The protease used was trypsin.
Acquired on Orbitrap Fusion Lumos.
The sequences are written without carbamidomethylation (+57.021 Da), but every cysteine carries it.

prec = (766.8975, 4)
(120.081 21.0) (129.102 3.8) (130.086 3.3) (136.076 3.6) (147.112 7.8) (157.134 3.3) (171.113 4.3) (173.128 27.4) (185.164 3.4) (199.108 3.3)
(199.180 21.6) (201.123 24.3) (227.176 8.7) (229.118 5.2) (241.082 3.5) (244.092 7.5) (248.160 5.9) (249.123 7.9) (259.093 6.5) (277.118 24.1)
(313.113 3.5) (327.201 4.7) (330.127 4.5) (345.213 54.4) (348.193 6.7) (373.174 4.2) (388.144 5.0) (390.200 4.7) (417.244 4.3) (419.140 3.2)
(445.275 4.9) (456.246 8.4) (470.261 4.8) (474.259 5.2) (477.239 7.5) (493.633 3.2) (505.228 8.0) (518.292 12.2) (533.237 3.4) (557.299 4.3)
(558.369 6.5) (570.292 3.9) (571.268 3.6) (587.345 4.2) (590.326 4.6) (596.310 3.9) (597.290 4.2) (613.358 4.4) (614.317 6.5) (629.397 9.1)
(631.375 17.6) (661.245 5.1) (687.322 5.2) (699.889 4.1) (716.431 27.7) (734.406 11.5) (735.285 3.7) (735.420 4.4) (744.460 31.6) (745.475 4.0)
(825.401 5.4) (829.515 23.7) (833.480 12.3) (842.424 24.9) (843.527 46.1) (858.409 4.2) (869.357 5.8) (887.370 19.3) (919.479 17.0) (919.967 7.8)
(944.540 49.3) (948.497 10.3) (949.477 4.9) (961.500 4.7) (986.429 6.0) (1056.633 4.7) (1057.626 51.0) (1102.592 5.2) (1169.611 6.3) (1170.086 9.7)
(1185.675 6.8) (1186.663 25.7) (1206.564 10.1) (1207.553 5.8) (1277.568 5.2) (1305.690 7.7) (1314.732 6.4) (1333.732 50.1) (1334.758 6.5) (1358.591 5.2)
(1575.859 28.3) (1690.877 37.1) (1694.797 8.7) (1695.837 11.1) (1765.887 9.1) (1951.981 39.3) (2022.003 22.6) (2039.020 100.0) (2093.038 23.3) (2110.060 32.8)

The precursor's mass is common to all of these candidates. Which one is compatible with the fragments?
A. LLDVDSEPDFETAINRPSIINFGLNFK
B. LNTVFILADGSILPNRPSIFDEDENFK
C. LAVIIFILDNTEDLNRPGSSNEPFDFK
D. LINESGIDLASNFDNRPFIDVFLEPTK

LINESGIDLASNFDNRPFIDVFLEPTK, listed as D. Matched b and y ion counts: 2 for A, 1 for B, 1 for C and 22 for D.

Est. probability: 99%
Assigned peaks:
mz,ion
147.112,y1
248.160,y2
345.213,y3
474.259,y4
587.345,y5
734.406,y6
833.480,y7
417.244,y7++
948.497,y8
1305.690,y11
1575.859,y13
1690.877,y14
919.479,y15++
1951.981,y16
2039.020,y17
2110.060,y18
1169.611,y20++
227.176,b2
470.261,b4
557.299,b5
614.317,b6
842.424,b8
129.102,y1-H2O
130.086,y1-NH3
327.201,y3-H2O
456.246,y4-H2O
229.118,y4-NH3++
2022.003,y17-NH3
2093.038,y18-NH3
596.310,b6-H2O
597.290,b6-NH3
825.401,b8-NH3
919.967,b17-H2O++
199.180,a2
171.113,GI internal
199.108,PT internal
244.092,NE internal
373.174,SGID internal
388.144,NESG internal
390.200,FLE internal
120.081,imm(F)
Likely also present: TVFELDLSALVAGAK (2+), giving b2 201.123, b3 348.193, y5 445.275, y7 629.397, y8 716.431, y9 829.515, y10 944.540, y11 1057.626, y12 1186.663, y13 1333.732